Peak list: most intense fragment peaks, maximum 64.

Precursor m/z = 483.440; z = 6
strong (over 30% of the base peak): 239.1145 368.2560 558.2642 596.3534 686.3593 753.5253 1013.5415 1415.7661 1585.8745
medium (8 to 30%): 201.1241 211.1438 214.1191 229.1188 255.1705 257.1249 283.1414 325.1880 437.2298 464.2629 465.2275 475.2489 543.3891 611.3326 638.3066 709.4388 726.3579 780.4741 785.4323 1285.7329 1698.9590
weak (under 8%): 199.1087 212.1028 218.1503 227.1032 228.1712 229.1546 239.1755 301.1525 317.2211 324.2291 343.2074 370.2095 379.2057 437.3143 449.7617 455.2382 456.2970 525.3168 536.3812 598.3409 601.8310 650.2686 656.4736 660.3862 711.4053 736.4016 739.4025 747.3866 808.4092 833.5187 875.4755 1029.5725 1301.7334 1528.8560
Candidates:
1) DGKPTLVKPEHVNLGLAIDLVKPNGDR [0.99]
Molecular formula: C128H215N37O39 | Calculated mass: 2894.5978 Da | Matched intensity: 39% | Bonds covered: 13 of 26 | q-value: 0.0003 | From protein: Multifunctional 2-oxoglutarate metabolism enzyme (kgd, A0ABY3YYC2) | Residues: 245-271 | Precursor neutral mass: 2894.596 Da | Order not shown by the fragments: D1-K3, P4-V7, K8-H11, A17-I18, P23-R27
Peak annotations: 558.2642 y(5) | 1585.8745 b(15) | 1013.5415 y(9) | 686.3593 y(6) | 1415.7661 b(13) | 785.4323 y(7) | 464.2629 int. HVNL | 1698.9590 b(16) | 283.1414 b(3)-H2O | 711.4053 b(7) | 449.7617 y(8)++ | 1301.7334 b(12) | 1528.8560 b(14) | 601.8310 b(11)++ | 301.1525 b(3)

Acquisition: Source organism: Streptomyces rimosus subsp. rimosus. Recorded for this sample: material: cells. Enzyme: trypsin. Spectrometer: Q Exactive HF. Processing: isotope clusters collapsed and converted to charge 1; other peaks left as measured.